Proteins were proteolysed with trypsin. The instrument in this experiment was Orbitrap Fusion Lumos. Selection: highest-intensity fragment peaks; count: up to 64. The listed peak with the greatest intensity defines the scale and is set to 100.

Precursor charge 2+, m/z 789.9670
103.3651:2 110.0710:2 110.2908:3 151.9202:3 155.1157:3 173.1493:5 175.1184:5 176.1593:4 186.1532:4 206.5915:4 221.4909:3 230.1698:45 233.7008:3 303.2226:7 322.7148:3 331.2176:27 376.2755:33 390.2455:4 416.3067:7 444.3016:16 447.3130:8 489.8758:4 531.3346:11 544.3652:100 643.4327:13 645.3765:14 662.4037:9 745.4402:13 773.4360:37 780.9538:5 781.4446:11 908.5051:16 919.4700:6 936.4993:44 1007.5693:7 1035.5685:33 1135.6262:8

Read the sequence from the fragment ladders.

With m/z 789.9670 and charge 2+, the precursor has a neutral mass of 1577.919 Da.

y ions, from the C-terminus, starting at water plus a proton (19.018):
y1 376.2755: +357.2577 = K(+229.16)
y2 447.3130: +71.0375 = A
y3 544.3652: +97.0522 = P
y4 643.4327: +99.0675 = V
y? 1135.6262: +492.1935 = a gap (residues unknown)
Gap from the last y ion to MH+: 443.30 = perhaps L/I + T, after taking off the terminal +229.16 (order unknown)

b ladder from the N-terminus, baseline proton = 1.007:
b1 331.2176: +330.2103 = T with the terminal +229.16
b2 444.3016: +113.0840 = L/I
b3 531.3346: +87.0330 = S
b4 645.3765: +114.0419 = N
b5 773.4360: +128.0595 = Q
b6 936.4993: +163.0633 = Y
b7 1035.5685: +99.0692 = V
Taking water and the last b ion from MH+ leaves 525.35 = a gap (residues unknown)

The match is the peptide [TMT6plex]-TLSNQYVPAK[TMT6plex]. Its calculated mass is 1577.918 Da. Caveat: nothing in these steps tells L from I.

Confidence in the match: 99%
Peak assignments: 376.2755: y1, 447.3130: y2, 544.3652: y3, 643.4327: y4, 1135.6262: y8, 331.2176: b1, 444.3016: b2, 531.3346: b3, 645.3765: b4, 773.4360: b5, 936.4993: b6, 1035.5685: b7, 919.4700: b6-NH3, 303.2226: a1, 416.3067: a2, 745.4402: a5, 908.5051: a6, 1007.5693: a7, 780.9538: precursor-H2O²⁺, 230.1698: cleaved tag